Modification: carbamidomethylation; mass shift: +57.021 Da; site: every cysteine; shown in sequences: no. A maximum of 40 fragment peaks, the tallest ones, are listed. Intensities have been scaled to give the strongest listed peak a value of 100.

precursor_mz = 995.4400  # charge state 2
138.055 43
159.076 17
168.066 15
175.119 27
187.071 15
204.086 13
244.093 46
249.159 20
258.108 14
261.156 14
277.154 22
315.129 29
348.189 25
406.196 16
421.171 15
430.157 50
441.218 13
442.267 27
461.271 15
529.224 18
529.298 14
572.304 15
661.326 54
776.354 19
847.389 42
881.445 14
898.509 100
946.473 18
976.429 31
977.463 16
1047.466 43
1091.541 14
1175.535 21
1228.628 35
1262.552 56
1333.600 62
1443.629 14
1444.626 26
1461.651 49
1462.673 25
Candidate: DAQDVQASQAEADQQ[Deamidated]QTR [0.35]; DAQDVQASQAEADQQQ[Deamidated]TR [0.35]; DAQDVQASQAEADQ[Deamidated]QQTR [0.30]
Too few site-determining ions to place the modification firmly.
Taxon: Homo sapiens
Fragment ions (best match): {"a2": 159.08, "y1": 175.12, "b2": 187.07, "int(QD)": 244.09, "int(QQ[Deamidated])": 258.11, "b3": 315.13, "b4": 430.16, "b5": 529.22, "y5": 661.33, "y6": 776.35, "y7": 847.39, "y8": 976.43, "y9": 1047.47, "y10": 1175.54, "y11": 1262.55, "y12": 1333.60, "y13-H2O": 1443.63, "y13-NH3": 1444.63, "y13": 1461.65}

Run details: The material is from Homo sapiens. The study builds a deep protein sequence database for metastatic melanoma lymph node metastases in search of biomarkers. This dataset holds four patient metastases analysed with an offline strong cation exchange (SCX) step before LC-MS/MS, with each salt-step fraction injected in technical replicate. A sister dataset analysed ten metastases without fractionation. Conditions of this sample: material: lymph node metastasis tissue; clinical group: metastatic melanoma; extract: tryptic peptides, SCX fractionated; method: nano-LC C18, Q Exactive top10 DDA; fraction: SCX fraction 40 mM KCl. The protease used was trypsin. Fragmentation type: HCD.